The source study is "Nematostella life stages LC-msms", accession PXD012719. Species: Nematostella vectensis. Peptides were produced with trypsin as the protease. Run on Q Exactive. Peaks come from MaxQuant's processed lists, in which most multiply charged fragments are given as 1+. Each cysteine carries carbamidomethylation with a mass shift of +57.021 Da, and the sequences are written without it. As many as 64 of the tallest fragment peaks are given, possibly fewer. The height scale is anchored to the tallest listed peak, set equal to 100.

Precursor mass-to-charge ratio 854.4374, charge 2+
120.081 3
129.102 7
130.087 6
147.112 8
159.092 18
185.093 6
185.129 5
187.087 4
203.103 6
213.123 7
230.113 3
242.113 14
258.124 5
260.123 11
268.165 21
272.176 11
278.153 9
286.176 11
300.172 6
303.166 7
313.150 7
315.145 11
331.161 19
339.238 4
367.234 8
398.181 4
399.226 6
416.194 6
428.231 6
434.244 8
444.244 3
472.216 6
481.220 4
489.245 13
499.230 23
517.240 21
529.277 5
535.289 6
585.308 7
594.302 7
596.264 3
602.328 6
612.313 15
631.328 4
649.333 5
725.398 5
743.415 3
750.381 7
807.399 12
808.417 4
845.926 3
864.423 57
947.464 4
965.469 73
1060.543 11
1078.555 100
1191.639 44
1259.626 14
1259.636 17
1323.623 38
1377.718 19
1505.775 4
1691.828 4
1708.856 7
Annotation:
129.102,y1-H2O
130.087,y1-NH3
147.112,y1
159.092,immonium W
185.093,b2-H2O
203.103,b2
230.113,TGA internal
242.113,b3-H2O
258.124,AW internal
260.123,b3
272.176,WI-CO internal
278.153,y2
300.172,WI internal
303.166,a4
313.150,b4-H2O
315.145,GAW internal
331.161,b4
416.194,TGAW internal
428.231,GAWI internal
434.244,y4
489.245,a5
499.230,b5-H2O
517.240,b5
535.289,y5
612.313,b6-H2O
631.328,y6-H2O
649.333,y6
725.398,b7-H2O
743.415,b7
750.381,y7
807.399,y8
845.926,p-NH3²⁺
864.423,y9
947.464,y10-H2O
965.469,y10
1060.543,y11-H2O
1078.555,y11
1191.639,y12
1377.718,y13
1505.775,y15
Assignment: TTGAWIITGGTNTGVMK
Confidence in the match: firm, 99%
Theoretical neutral mass: 1706.8662 Da
Precursor error: -3.5 ppm
Explained intensity: 75%
Bonds covered: 14 of 16
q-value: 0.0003
Taxon: Nematostella vectensis
Measured neutral mass: 1706.860 Da